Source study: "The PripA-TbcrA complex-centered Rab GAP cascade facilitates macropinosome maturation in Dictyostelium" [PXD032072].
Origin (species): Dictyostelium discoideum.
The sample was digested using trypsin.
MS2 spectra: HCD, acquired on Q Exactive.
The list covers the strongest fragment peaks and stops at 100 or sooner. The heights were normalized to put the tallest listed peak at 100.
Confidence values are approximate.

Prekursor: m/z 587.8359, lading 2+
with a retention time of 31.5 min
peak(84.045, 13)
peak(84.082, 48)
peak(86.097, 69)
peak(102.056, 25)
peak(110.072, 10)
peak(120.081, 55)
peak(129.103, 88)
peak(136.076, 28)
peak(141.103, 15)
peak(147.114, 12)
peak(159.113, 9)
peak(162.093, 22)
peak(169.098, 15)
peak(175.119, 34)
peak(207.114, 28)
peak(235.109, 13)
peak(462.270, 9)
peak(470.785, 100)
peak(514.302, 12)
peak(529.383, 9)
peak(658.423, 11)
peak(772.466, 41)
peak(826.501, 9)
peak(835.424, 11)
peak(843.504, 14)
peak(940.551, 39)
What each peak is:
| m/z | ion |
|---|---|
| 175.12 | y1 +R |
| 529.38 | y4 +ILK |
| 658.42 | y5 +E |
| 772.47 | y6 +N |
| 843.50 | y7 +A |
| 940.55 | y8 +P |
| 470.79 | y8^2 |
| 514.30 | y9^2 +S |
| 235.11 | b2 +FS |
| 462.27 | y8-NH3^2 |
| 207.11 | a2 |
| 141.10 | internal-PA-CO |
| 169.10 | internal-PA |
| 84.05 | E-H2O immonium |
| 84.08 | K-NH3 immonium |
| 86.10 | L/I immonium |
| 102.06 | E immonium |
| 120.08 | F immonium |
Peptide candidates: {"FSPANEILKR": "very strong, 99%"}
Calculated mass: 1173.6506 Da | Precursor mass error: +5.6 ppm | Bonds covered: 7 of 9 | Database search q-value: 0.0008 | Protein match: Probable histidine ammonia-lyase (hal, Q54JI7) | Residues: 193-202 | Neutral mass: 1173.657 Da